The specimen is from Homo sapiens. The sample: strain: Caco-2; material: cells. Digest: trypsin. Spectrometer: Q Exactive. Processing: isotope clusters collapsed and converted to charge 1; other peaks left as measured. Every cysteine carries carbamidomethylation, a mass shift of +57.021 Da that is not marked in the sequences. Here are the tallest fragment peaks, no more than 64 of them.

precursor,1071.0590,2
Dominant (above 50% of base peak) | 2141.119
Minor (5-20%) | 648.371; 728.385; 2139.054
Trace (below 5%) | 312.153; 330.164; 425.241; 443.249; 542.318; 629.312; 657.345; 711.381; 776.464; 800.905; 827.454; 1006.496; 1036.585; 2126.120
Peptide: VTELVDAVYDPYKPYQLK
Confidence in the match: 0.99
Other possibilities: none found
Mods: none
Chemical formula: C101H153N21O30
Calculated monoisotopic mass: 2140.1092 Da
Intensity explained: 88%
Bond coverage: 9 of 17
Order not shown by the fragments: V1-E3, Y9-D10, P11-Y12, P14-K18
Fragment assignments:
b3-H2O	312.153
b3	330.164
b4-H2O	425.241
b4	443.249
b5	542.318
y5	648.371
b6	657.345
b7	728.385
y6	776.464
b8	827.454
y8	1036.585
prec	2141.119